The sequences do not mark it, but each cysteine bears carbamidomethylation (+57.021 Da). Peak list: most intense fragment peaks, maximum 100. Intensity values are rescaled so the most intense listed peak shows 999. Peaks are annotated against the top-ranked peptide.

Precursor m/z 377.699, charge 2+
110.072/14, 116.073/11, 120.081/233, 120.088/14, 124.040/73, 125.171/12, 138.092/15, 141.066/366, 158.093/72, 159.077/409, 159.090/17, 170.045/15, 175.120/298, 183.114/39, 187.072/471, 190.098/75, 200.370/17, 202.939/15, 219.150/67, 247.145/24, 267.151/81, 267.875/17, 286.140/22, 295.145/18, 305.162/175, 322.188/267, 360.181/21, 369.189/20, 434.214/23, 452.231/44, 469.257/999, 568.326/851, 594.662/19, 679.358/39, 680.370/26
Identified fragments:
  175.120 y1 +R
  322.188 y2 +F
  469.257 y3 +F
  568.326 y4 +V
  187.072 b2 +GQ(deam)
  286.140 b3 +V
  158.093 y1-NH3
  305.162 y2-NH3
  452.231 y3-NH3
  170.045 b2-NH3
  159.077 a2
  369.189 precursor-NH3²⁺
  219.150 int. VF-CO
  247.145 int. VF
  267.151 int. FF-CO
  295.145 int. FF
  120.081 F immonium
Suggested sequence: GQ(deam)VFFR
Confidence: very likely
Modifications: deamidation on Q2
Matched intensity: 83%
Cleavages seen: 4 of 5
Measured neutral mass: 753.383 Da
Residues whose order the peaks leave open: G1-Q2

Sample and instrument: Biological source: Homo sapiens. Enzymatic digestion was performed using trypsin. Fragmentation technique: HCD.